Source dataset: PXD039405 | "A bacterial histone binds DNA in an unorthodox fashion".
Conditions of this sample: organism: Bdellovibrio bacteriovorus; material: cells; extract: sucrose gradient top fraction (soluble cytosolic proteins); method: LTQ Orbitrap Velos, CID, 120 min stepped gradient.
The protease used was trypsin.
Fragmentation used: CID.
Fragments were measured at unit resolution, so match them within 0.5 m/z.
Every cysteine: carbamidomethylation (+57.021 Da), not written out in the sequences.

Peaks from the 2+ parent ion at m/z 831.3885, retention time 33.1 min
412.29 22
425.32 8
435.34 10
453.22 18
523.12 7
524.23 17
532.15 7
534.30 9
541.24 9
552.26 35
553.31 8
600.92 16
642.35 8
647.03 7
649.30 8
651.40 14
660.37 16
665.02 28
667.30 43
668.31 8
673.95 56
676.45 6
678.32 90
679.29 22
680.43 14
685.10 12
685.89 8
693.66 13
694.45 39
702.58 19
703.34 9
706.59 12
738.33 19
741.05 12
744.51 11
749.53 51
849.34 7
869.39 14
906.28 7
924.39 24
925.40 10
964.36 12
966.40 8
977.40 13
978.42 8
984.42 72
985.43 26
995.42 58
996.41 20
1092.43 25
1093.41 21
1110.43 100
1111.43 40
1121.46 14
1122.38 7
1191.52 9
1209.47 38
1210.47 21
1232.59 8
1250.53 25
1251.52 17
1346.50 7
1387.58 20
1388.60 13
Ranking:
1. LTTHVDAMDHEHQK (confidence 0.99)
Formula: C69H108N22O24S
Calculated mass: 1660.7628 Da
Error: -0.2 ppm
Intensity explained: 78%
From protein: Hemerythrin-like domain-containing protein (B9G79_01835, A0A1Z3N4Q9)
Precursor neutral mass: 1660.762 Da
Stretches of unproven order: L1-T3, Q13-K14
Interpreted peaks: 1110.43 [y9+], 678.32 [y5+], 984.42 [b9+], 995.42 [y8+], 673.95 [y11++], 667.30 [b6+], 1111.43 [y9+ iso1], 694.45 [b12++], 1209.47 [y10+], 552.26 [b5+], 985.43 [b9+ iso1], 1250.53 [b11+], 1092.43 [y9-H2O+], 924.39 [y7+], 412.29 [y3+], 679.29 [y5+ iso1], 1210.47 [y10+ iso1], 996.41 [y8+ iso1], 1387.58 [b12+], 738.33 [b7+], 453.22 [b4+], 524.23 [y4-NH3+ or a5+], 1251.52 [b11+ iso1], 660.37 [y5-H2O+], 1121.46 [b10+], 869.39 [b8+], 977.40 [y8-H2O+], 1388.60 [b12+ iso1], 435.34 [b8++ or b4-H2O+], 925.40 [y7+ iso1], 534.30 [b5-H2O+], 541.24 [y4+], 1191.52 [y10-H2O+], 668.31 [b6+ iso1], 649.30 [b6-H2O+], 1232.59 [b11-H2O+], 966.40 [b9-H2O+], 425.32 [a4+], 553.31 [b5+ iso1], 523.12 [y4-H2O+], 1346.50 [y11+], 906.28 [y7-H2O+], 1122.38 [b10+ iso1]